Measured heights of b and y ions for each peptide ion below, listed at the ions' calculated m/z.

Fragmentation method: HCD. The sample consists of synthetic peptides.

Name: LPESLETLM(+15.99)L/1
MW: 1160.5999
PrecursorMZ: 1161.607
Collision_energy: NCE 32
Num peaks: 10
211.144 27 b2
279.137 55 y2
340.187 36 b3
392.221 15 y3
427.219 100 b4
540.303 39 b5
669.345 68 b6
770.393 59 b7
883.477 15 b8
1030.513 11 b9

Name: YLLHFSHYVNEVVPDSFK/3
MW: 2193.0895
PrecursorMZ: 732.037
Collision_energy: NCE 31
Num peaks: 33
147.113 11 y1
277.155 28 b2
294.181 7 y2
297.150 2 y5^2+
381.213 23 y3
390.239 3 b3
449.732 30 b7^2+
496.240 4 y4
517.761 16 y9^2+
527.298 6 b4
531.264 27 b8^2+
567.295 6 y10^2+
580.798 11 b9^2+
593.293 100 y5
637.819 17 b10^2+
674.366 8 b5
692.361 29 y6
702.341 29 b11^2+
717.357 3 y12^2+
751.875 7 b12^2+
761.398 7 b6
791.430 17 y7
801.409 3 b13^2+
834.407 6 y14^2+
898.457 22 b7
902.936 8 y15^2+
920.472 9 y8
959.478 6 y16^2+
1034.515 28 y9
1061.520 5 b8
1133.584 10 y10
1160.589 5 b9
1296.647 4 y11

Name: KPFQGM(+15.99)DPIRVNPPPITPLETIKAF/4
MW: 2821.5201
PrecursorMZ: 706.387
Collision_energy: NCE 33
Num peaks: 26
166.086 12 y1
226.155 3 b2
237.123 5 y2
365.218 11 y3
410.687 1 b7^2+
459.768 29 y8^2+
467.243 14 b12^3+
478.302 3 y4
499.594 2 b13^3+
501.282 2 b4
510.292 7 y9^2+
531.945 1 b14^3+
579.350 5 y5
635.673 3 b17^3+
643.340 4 b11^2+
700.361 100 b12^2+
708.393 10 y6
748.888 9 b13^2+
797.414 5 b14^2+
820.366 4 b7
845.940 2 b15^2+
866.465 4 y23^3+
902.482 11 b16^2+
918.529 11 y8
953.006 8 b17^2+
1019.577 2 y9

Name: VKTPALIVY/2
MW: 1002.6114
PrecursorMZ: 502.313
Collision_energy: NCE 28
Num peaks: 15
182.081 100 y1
228.171 8 b2
281.150 70 y2
305.700 4 b6^2+
329.218 5 b3
362.242 16 b7^2+
394.234 2 y3
411.776 6 b8^2+
497.308 3 b5
610.392 32 b6
675.408 3 y6
723.476 91 b7
776.455 5 y7
822.545 31 b8
904.550 2 y8

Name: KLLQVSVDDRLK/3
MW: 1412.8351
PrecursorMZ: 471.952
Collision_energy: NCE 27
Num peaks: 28
147.113 11 y1
208.653 11 y3^2+
242.186 3 b2
260.197 3 y2
266.166 32 y4^2+
291.702 2 b5^2+
323.680 12 y5^2+
335.218 16 b6^2+
355.270 9 b3
373.214 18 y6^2+
416.298 14 y3
416.730 25 y7^2+
483.329 40 b4
530.293 16 y9^2+
531.325 39 y4
577.830 8 b10^2+
582.397 28 b5
586.835 42 y10^2+
634.372 10 b11^2+
643.377 34 y11^2+
646.352 100 y5
669.429 20 b6
745.420 42 y6
768.498 1 b7
832.452 52 y7
883.525 3 b8
931.521 17 y8
1059.579 3 y9

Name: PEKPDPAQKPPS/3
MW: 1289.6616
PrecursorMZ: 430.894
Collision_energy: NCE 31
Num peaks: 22
203.103 18 y2
227.103 15 b2
284.142 38 b5^2+
300.155 100 y3
332.669 9 b6^2+
355.198 10 b3
362.703 20 y7^2+
368.187 13 b7^2+
428.250 13 y4
432.217 2 b8^2+
468.743 4 y9^2+
496.264 2 b9^2+
532.790 3 y10^2+
544.790 3 b10^2+
556.309 9 y5
567.277 20 b5
597.312 3 y11^2+
627.346 8 y6
724.399 12 y7
735.367 3 b7
863.426 2 b8
936.479 3 y9

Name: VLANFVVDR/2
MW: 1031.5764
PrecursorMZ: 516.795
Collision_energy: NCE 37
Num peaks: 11
175.119 51 y1
213.160 52 b2
284.197 6 b3
290.146 6 y2
389.214 24 y3
398.240 1 b4
488.283 31 y4
635.351 36 y5
749.394 43 y6
820.431 100 y7
933.515 17 y8

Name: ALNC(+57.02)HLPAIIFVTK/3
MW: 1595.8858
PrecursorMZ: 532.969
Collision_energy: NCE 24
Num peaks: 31
147.113 2 y1
185.128 17 b2
248.160 5 y2
298.634 1 b5^2+
299.171 1 b3
304.194 5 y5^2+
347.229 4 y3
355.176 5 b6^2+
360.736 3 y6^2+
403.703 3 b7^2+
439.221 7 b8^2+
444.781 31 y8^2+
494.297 19 y4
495.763 5 b9^2+
501.323 1 y9^2+
552.305 2 b10^2+
569.853 6 y10^2+
596.261 8 b5
607.381 24 y5
649.868 9 y11^2+
706.890 100 y12^2+
709.345 17 b6
720.465 12 y6
763.432 11 y13^2+
791.503 7 y7
806.398 2 b7
877.435 14 b8
888.555 20 y8
990.519 7 b9
1001.639 2 y9
1138.698 1 y10

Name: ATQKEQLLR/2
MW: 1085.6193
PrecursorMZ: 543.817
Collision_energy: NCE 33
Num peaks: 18
173.092 16 b2
175.119 31 y1
288.203 12 y2
301.151 2 b3
393.745 15 y6^2+
401.287 13 y3
429.246 2 b4
457.775 10 y7^2+
508.298 34 y8^2+
529.346 34 y4
558.288 6 b5
658.388 100 y5
686.347 3 b6
786.483 98 y6
799.431 3 b7
912.515 1 b8
914.542 40 y7
1015.589 2 y8

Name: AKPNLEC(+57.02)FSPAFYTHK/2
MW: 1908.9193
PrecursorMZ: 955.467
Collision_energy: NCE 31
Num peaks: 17
147.113 7 y1
200.139 18 b2
284.172 49 y2
297.192 5 b3
385.219 46 y3
524.319 5 b5
548.283 38 y4
549.274 7 y9^2+
653.362 5 b6
695.351 10 y5
766.388 7 y6
855.901 100 y14^2+
863.441 75 y7
950.473 57 y8
1097.542 30 y9
1257.572 48 y10
1386.615 31 y11

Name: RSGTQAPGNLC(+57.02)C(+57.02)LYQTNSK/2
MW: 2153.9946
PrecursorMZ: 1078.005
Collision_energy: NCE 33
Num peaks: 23
147.113 6 y1
234.145 25 y2
244.140 4 b2
348.188 34 y3
402.210 4 b4
449.235 55 y4
491.757 18 b10^2+
530.268 21 b5
577.294 24 y5
601.305 100 b6
651.788 7 b12^2+
708.330 17 b13^2+
740.357 30 y6
789.861 6 b14^2+
869.422 14 b9
982.506 25 b10
1013.472 7 y8
1142.537 23 b11
1173.503 14 y9
1302.568 6 b12
1415.652 26 b13
1554.704 6 y13
1578.715 19 b14

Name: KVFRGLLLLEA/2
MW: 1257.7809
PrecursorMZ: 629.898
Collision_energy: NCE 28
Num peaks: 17
219.098 19 y2
228.171 3 b2
332.182 18 y3
407.769 14 b7^2+
445.266 4 y4
464.311 72 b8^2+
520.853 91 b9^2+
531.340 4 b4
558.350 2 y5
585.374 100 b10^2+
701.446 7 b6
814.530 23 b7
927.614 57 b8
1031.625 10 y9
1040.698 44 b9
1130.693 7 y10
1169.740 1 b10